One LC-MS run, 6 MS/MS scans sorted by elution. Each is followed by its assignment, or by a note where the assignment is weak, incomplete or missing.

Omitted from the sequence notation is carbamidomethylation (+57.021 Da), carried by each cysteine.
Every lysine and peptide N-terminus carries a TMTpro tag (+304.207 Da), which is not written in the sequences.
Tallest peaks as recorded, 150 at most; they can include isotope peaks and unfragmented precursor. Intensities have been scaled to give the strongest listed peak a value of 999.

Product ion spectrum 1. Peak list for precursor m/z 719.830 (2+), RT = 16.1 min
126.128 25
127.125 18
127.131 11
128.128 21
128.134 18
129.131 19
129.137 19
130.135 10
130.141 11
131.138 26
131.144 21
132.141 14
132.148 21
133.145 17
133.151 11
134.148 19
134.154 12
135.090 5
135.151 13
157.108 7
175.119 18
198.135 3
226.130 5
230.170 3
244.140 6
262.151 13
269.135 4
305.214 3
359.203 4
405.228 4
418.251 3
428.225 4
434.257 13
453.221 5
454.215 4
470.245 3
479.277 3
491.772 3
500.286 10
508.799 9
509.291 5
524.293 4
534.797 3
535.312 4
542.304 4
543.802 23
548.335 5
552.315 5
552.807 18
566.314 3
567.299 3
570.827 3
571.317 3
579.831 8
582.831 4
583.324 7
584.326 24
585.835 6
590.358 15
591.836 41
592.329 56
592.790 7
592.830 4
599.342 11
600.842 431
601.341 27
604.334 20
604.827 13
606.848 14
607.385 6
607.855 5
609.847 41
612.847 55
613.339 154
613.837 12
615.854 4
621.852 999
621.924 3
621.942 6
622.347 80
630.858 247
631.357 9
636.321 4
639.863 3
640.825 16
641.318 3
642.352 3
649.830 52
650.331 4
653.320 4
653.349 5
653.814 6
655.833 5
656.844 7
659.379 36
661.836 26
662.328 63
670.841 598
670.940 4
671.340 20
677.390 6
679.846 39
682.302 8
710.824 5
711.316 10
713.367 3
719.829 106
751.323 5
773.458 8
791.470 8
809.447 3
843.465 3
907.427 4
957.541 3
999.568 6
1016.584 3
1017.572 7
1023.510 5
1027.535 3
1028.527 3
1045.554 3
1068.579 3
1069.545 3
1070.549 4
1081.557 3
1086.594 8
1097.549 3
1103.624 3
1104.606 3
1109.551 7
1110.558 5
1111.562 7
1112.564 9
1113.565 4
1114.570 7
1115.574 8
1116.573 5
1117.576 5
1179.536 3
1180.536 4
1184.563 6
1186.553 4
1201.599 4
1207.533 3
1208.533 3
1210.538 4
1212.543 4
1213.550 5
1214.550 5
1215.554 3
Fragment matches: 175.12: y1 | 262.15: y2 | 418.25: y3 | 682.30: y5 | 434.26: b1 | 590.36: b2 | 157.11: y1-H2O | 244.14: y2-H2O | 584.33: y5-H3PO4 | 751.32: y6-H3PO4 | 907.43: y7-H3PO4 | 454.22: y7-H3PO4²⁺ | 659.38: b3-H3PO4 | 670.84: prec-H3PO4²⁺ | 710.82: prec-H2O²⁺ | 711.32: prec-NH3²⁺ | 719.83: prec²⁺ | 305.21: intact tag | 126.13: tag reporter | 127.13: tag reporter | 127.13: tag reporter | 128.13: tag reporter | 128.13: tag reporter | 129.13: tag reporter | 129.14: tag reporter | 130.14: tag reporter | 130.14: tag reporter | 131.14: tag reporter | 131.14: tag reporter | 132.14: tag reporter | 132.15: tag reporter | 133.15: tag reporter | 133.15: tag reporter | 134.15: tag reporter | 134.15: tag reporter | 135.15: tag reporter | 671.34: prec-H3PO4²⁺ isotope
Possible sequences:
- ERS(ph)PS(ph)RSR, highly likely
- ERS(ph)PSRS(ph)R, less likely
The site of the modification is ambiguous.
Modifications: phosphorylation on S3 and phosphorylation on S5
Molecular formula: C45[13C]7H94N18[15N]2O23P2
Monoisotopic mass: 1437.6451 Da
Intensity explained: 30%
Backbone bonds with an ion: 6 of 7
Protein match: Cleavage and polyadenylation specificity factor subunit 7 (CPSF7, Q8N684)
Taxon: Homo sapiens
Residues the ladder does not order: P4-S5

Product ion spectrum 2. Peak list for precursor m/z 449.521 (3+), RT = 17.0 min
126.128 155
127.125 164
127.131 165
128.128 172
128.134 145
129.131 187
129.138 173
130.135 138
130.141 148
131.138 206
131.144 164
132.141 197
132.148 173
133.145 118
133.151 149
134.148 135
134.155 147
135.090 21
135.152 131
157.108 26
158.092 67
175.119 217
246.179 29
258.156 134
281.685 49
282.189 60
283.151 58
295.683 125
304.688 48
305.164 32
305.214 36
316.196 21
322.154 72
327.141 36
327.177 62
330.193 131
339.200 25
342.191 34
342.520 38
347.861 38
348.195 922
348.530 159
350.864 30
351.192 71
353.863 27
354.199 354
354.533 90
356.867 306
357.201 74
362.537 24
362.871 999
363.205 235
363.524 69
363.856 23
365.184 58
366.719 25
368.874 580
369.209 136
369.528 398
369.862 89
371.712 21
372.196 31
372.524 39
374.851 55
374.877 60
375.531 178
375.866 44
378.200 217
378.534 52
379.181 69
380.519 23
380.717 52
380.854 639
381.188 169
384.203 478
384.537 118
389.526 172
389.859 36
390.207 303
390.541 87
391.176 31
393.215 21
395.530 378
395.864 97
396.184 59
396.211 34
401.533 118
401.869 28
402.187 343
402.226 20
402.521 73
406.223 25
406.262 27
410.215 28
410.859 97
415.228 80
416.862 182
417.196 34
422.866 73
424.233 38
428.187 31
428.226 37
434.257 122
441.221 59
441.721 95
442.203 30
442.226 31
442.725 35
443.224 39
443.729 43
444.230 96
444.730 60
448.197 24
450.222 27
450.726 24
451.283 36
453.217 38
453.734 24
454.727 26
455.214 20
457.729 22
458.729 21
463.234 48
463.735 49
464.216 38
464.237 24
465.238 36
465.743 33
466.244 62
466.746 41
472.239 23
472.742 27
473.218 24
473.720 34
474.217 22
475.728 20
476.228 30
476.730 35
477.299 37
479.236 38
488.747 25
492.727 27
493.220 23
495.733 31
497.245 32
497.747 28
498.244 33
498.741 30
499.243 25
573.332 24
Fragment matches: 175.12: y1 | 322.15: y2 | 434.26: b1 | 295.68: b2²⁺ | 379.18: b3²⁺ | 157.11: y1-H2O | 158.09: y1-NH3 | 258.16: y2-CH4SO | 391.18: y3-H3PO4 | 573.33: b2-NH3 | 330.19: b3-H3PO4²⁺ | 380.72: b4-H3PO4²⁺ | 464.22: b5-H3PO4²⁺ | 406.26: a1 | 416.86: prec-H3PO4³⁺ | 428.19: prec-CH4SO³⁺ | 305.21: intact tag | 126.13: tag reporter | 127.13: tag reporter | 127.13: tag reporter | 128.13: tag reporter | 128.13: tag reporter | 129.13: tag reporter | 129.14: tag reporter | 130.14: tag reporter | 130.14: tag reporter | 131.14: tag reporter | 131.14: tag reporter | 132.14: tag reporter | 132.15: tag reporter | 133.15: tag reporter | 133.15: tag reporter | 134.15: tag reporter | 134.16: tag reporter | 135.15: tag reporter | 417.20: prec-H3PO4³⁺ isotope
Possible sequences:
- ERS(ph)TS(ph)M(ox)R, highly likely
Modifications: phosphorylation on S3, phosphorylation on S5 and oxidation on M6
Molecular formula: C40[13C]7H86N14[15N]2O23P2S
Monoisotopic mass: 1345.5423 Da
Intensity explained: 28%
Backbone bonds with an ion: 5 of 6
Protein match: Splicing regulatory glutamine/lysine-rich protein 1 (SREK1, Q8WXA9)
Taxon: Homo sapiens
Residues the ladder does not order: T4-S5

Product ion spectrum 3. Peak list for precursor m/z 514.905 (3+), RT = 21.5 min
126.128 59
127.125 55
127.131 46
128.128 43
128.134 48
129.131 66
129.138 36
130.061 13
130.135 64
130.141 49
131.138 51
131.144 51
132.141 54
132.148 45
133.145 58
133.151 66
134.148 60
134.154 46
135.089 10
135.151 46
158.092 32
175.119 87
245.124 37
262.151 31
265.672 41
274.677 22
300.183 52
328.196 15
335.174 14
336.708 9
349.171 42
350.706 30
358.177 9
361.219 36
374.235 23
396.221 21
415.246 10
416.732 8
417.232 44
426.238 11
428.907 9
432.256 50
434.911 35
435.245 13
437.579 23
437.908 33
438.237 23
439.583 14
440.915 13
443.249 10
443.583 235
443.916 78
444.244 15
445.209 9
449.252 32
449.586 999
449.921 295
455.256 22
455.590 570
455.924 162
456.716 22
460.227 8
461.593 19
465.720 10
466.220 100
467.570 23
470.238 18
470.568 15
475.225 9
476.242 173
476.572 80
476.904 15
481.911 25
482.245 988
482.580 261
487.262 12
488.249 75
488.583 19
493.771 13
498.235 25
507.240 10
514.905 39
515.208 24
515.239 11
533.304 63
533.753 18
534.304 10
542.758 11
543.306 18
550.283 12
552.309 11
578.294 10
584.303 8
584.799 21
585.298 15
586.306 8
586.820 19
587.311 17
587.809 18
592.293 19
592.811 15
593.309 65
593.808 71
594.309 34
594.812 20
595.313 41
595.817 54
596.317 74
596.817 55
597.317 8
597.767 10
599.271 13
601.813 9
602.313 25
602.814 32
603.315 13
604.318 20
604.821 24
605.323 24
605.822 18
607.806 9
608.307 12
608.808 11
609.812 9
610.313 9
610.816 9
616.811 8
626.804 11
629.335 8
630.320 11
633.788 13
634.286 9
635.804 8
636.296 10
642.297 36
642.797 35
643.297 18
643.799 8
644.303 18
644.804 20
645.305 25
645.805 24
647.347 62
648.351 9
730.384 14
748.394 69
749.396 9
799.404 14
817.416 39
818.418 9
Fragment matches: 175.12: y1 | 262.15: y2 | 361.22: y3 | 432.26: y4 | 533.30: y5 | 647.35: y6 | 748.39: y7 | 158.09: y1-NH3 | 245.12: y2-NH3 | 629.34: y6-H2O | 630.32: y6-NH3 | 730.38: y7-H2O | 817.42: y8-H3PO4 | 487.26: y9-H3PO4²⁺ | 265.67: b2-H3PO4²⁺ | 349.17: b3-H3PO4²⁺ | 456.72: b5-H3PO4²⁺ | 507.24: b6-H3PO4²⁺ | 542.76: b7-H3PO4²⁺ | 592.29: b8-H3PO4²⁺ | 635.80: b9-H3PO4²⁺ | 482.25: prec-H3PO4³⁺ | 514.91: prec³⁺ | 126.13: tag reporter | 127.13: tag reporter | 127.13: tag reporter | 128.13: tag reporter | 128.13: tag reporter | 129.13: tag reporter | 129.14: tag reporter | 130.14: tag reporter | 130.14: tag reporter | 131.14: tag reporter | 131.14: tag reporter | 132.14: tag reporter | 132.15: tag reporter | 133.15: tag reporter | 133.15: tag reporter | 134.15: tag reporter | 134.15: tag reporter | 135.15: tag reporter | 482.58: prec-H3PO4³⁺ isotope | 515.24: prec³⁺ isotope | 534.30: y5 isotope | 648.35: y6 isotope | 749.40: y7 isotope | 818.42: y8-H3PO4 isotope
Possible sequences:
- S(ph)RS(ph)TNTAVSR, almost certain
Modifications: phosphorylation on S1 and phosphorylation on S3
Molecular formula: C49[13C]7H102N18[15N]2O26P2
Monoisotopic mass: 1541.6925 Da
Intensity explained: 39%
Backbone bonds with an ion: 7 of 9
Protein match: Arginine and glutamate-rich protein 1 (ARGLU1, Q9NWB6)
Taxon: Homo sapiens
Residues the ladder does not order: S1-S3

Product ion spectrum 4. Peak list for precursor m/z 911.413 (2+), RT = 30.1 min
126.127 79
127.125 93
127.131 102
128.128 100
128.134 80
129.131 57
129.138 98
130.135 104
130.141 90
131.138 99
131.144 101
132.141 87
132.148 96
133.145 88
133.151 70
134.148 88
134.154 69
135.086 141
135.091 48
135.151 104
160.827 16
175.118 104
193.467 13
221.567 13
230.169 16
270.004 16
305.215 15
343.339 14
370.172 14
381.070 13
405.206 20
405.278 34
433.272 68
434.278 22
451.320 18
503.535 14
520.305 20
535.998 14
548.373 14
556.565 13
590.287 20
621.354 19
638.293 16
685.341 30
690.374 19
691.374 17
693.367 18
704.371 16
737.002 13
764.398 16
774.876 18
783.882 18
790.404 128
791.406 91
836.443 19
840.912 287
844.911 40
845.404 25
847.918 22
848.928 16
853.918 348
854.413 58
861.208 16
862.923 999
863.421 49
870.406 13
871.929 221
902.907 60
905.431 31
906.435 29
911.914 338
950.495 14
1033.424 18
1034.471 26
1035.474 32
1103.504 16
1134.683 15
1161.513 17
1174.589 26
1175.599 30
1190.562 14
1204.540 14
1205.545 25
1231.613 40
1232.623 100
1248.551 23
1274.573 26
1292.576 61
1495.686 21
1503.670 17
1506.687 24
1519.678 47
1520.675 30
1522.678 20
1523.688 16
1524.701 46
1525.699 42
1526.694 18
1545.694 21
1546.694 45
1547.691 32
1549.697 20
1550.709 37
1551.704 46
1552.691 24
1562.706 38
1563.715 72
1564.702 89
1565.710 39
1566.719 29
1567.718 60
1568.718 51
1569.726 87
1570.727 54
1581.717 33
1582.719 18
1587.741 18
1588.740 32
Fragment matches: 175.12: y1 | 405.21: y3 | 590.29: y5 | 790.40: y7 | 905.43: y8 | 1034.47: y9 | 433.27: b1 | 520.31: b2 | 621.35: b3 | 1103.50: y10-H3PO4 | 1204.54: y11-H3PO4 | 690.37: b4-H3PO4 | 405.28: a1 | 902.91: prec-NH3²⁺ | 305.22: intact tag | 126.13: tag reporter | 127.13: tag reporter | 127.13: tag reporter | 128.13: tag reporter | 128.13: tag reporter | 129.13: tag reporter | 129.14: tag reporter | 130.14: tag reporter | 130.14: tag reporter | 131.14: tag reporter | 131.14: tag reporter | 132.14: tag reporter | 132.15: tag reporter | 133.15: tag reporter | 133.15: tag reporter | 134.15: tag reporter | 134.15: tag reporter | 135.15: tag reporter | 434.28: b1 isotope | 691.37: b4-H3PO4 isotope | 791.41: y7 isotope | 906.44: y8 isotope | 1035.47: y9 isotope
Possible sequences:
- QSTS(ph)EDSLNATER, highly likely
Modifications: phosphorylation on S4
Molecular formula: C63[13C]7H118N19[15N]2O33P
Monoisotopic mass: 1820.8114 Da
Intensity explained: 35%
Backbone bonds with an ion: 9 of 12
Protein match: Transcription factor HIVEP2 (HIVEP2, P31629)
Taxon: Homo sapiens
Residues the ladder does not order: S7-L8, N9-A10, T11-E12

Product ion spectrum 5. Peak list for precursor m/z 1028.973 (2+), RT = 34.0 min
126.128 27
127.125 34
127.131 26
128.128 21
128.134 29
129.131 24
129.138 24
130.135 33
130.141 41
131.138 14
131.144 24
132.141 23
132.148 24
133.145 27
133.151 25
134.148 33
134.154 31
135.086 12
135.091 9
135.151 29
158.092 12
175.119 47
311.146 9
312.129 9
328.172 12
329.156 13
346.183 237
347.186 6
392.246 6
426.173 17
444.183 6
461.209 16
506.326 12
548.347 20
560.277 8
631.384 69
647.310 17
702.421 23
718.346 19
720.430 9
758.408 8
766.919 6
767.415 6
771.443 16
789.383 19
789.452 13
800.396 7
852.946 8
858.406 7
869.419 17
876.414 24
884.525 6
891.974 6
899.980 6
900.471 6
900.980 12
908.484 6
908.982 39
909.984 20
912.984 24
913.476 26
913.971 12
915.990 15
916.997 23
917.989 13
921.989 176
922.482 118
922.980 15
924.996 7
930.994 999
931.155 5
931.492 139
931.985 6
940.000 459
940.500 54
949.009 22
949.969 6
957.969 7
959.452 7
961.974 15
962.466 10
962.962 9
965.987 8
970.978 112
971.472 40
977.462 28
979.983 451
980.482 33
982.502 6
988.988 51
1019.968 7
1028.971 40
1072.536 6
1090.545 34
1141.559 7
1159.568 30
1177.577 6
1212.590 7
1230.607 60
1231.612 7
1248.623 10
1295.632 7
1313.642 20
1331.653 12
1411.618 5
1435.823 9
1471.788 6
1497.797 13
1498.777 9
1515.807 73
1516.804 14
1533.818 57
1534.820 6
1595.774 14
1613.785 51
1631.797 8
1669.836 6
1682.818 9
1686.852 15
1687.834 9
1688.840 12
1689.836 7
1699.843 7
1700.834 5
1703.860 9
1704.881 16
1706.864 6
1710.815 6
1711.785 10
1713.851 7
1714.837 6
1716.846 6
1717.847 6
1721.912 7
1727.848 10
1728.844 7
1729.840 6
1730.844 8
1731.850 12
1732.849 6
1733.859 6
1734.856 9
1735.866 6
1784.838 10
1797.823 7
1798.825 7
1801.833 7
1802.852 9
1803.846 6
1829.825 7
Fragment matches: 175.12: y1 | 346.18: y3 | 461.21: y4 | 560.28: y5 | 647.31: y6 | 718.35: y7 | 789.38: y8 | 876.41: y9 | 977.46: y10 | 1090.55: y11 | 800.40: b4 | 158.09: y1-NH3 | 328.17: y3-H2O | 329.16: y3-NH3 | 444.18: y4-NH3 | 858.41: y9-H2O | 959.45: y10-H2O | 1072.54: y11-H2O | 1159.57: y12-H3PO4 | 1230.61: y13-H3PO4 | 1331.65: y14-H3PO4 | 1411.62: y14-H2O | 631.38: b3-H3PO4 | 702.42: b4-H3PO4 | 869.42: b5-H3PO4 | 982.50: b6-H3PO4 | 1613.79: b13-H3PO4 | 1784.84: b15-H3PO4 | 979.98: prec-H3PO4²⁺ | 1019.97: prec-H2O²⁺ | 1028.97: prec²⁺ | 126.13: tag reporter | 127.13: tag reporter | 127.13: tag reporter | 128.13: tag reporter | 128.13: tag reporter | 129.13: tag reporter | 129.14: tag reporter | 130.14: tag reporter | 130.14: tag reporter | 131.14: tag reporter | 131.14: tag reporter | 132.14: tag reporter | 132.15: tag reporter | 133.15: tag reporter | 133.15: tag reporter | 134.15: tag reporter | 134.15: tag reporter | 135.15: tag reporter | 347.19: y3 isotope | 980.48: prec-H3PO4²⁺ isotope | 1231.61: y13-H3PO4 isotope
Possible sequences:
- S(ph)RTAS(ph)LTSAASVDGNR, more likely than not
- SRT(ph)AS(ph)LTSAASVDGNR, less likely
The site of the modification is ambiguous.
Protein match: Protein NDRG2 (NDRG2, Q9UN36)
Taxon: Homo sapiens

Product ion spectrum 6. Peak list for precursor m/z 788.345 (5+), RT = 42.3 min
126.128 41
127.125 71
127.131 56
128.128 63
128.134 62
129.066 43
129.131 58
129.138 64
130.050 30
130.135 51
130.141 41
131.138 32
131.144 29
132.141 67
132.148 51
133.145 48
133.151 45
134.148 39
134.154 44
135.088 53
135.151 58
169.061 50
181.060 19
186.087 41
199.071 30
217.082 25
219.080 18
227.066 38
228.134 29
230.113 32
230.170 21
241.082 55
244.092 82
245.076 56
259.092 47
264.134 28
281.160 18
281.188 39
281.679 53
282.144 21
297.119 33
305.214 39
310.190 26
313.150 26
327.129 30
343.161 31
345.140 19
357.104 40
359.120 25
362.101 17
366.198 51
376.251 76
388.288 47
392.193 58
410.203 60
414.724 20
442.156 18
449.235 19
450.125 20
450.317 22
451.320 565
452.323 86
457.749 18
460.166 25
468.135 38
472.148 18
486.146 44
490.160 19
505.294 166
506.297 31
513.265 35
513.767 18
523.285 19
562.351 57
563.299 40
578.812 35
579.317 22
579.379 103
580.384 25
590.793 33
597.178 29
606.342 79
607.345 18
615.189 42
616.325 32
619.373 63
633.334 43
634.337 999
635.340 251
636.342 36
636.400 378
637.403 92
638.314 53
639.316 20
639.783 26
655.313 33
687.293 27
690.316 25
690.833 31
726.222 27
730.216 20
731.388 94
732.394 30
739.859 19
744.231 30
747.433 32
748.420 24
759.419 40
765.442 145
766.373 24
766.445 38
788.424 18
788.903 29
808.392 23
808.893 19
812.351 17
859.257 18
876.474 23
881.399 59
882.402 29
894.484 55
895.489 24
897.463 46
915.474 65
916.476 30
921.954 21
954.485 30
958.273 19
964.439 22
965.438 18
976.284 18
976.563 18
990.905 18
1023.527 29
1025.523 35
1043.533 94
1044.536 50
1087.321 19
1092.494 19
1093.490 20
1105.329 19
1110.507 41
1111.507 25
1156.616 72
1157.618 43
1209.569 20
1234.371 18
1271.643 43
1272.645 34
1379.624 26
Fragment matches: 451.32: y1 | 579.38: y2 | 636.40: y3 | 765.44: y4 | 894.48: y5 | 1023.53: y6 | 376.25: b1 | 505.29: b2 | 634.34: b3 | 731.39: b4 | 915.47: b6 | 1043.53: b7 | 1156.62: b8 | 1271.64: b9 | 562.35: y2-NH3 | 281.68: y2-NH3²⁺ | 619.37: y3-NH3 | 310.19: y3-NH3²⁺ | 747.43: y4-H2O | 748.42: y4-NH3 | 876.47: y5-H2O | 1379.62: y10-H3PO4 | 690.32: y10-H3PO4²⁺ | 812.35: y12-H3PO4²⁺ | 616.33: b3-H2O | 897.46: b6-H2O | 1025.52: b7-H2O | 606.34: a3 | 186.09: int(GQ) | 199.07: int(DT-H2O) | 217.08: int(DT) | 227.07: int(DE-H2O) | 228.13: int(QV) | 230.11: int(TQ) | 241.08: int(EE-H2O) | 244.09: int(DQ) | 245.08: int(DE) | 259.09: int(EE) | 264.13: int(PPS-H2O) | 282.14: int(PPS) | 313.15: int(PSQ) | 327.13: int(QDT-H2O) | 343.16: int(VQD) | 345.14: int(QDT) | 359.12: int(DQD) | 362.10: int(DMD) | 410.20: int(PPSQ) | 460.17: int(DQDT) | 490.16: int(QDMD) | 523.29: int(PPSQL) | 638.31: int(PPSQLD) | 305.21: intact tag | 126.13: tag reporter | 127.13: tag reporter | 127.13: tag reporter | 128.13: tag reporter | 128.13: tag reporter | 129.13: tag reporter | 129.14: tag reporter | 130.14: tag reporter | 130.14: tag reporter | 131.14: tag reporter | 131.14: tag reporter | 132.14: tag reporter | 132.15: tag reporter | 133.15: tag reporter | 133.15: tag reporter | 134.15: tag reporter | 134.15: tag reporter | 135.15: tag reporter | 452.32: y1 isotope | 506.30: b2 isotope | 580.38: y2 isotope | 607.35: a3 isotope | 635.34: b3 isotope | 636.34: b3 2nd isotope | 637.40: y3 isotope | 639.32: int(PPSQLD) isotope | 732.39: b4 isotope | 766.45: y4 isotope | 895.49: y5 isotope | 916.48: b6 isotope | 1044.54: b7 isotope | 1157.62: b8 isotope | 1272.65: b9 isotope
Possible sequences:
- AEEPPSQLDQDTQVQDMDEGS(ph)DDEEEGQK, almost certain
Modifications: phosphorylation on S21
Molecular formula: C144[13C]14H248N37[15N]4O71PS
Monoisotopic mass: 3936.6865 Da
Intensity explained: 76%
Backbone bonds with an ion: 14 of 28
Protein match: Splicing factor 3A subunit 1 (SF3A1, Q15459)
Taxon: Homo sapiens
Residues the ladder does not order: P5-S6, Q10-D23

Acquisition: The material is from Homo sapiens. Recorded for this sample: run type: fraction series; extract: Fe-NTA phosphopeptide enrichment; fraction: 17. Proteolytic enzyme: trypsin. The measurements used Orbitrap Ascend as the mass spectrometer and HCD for fragmentation.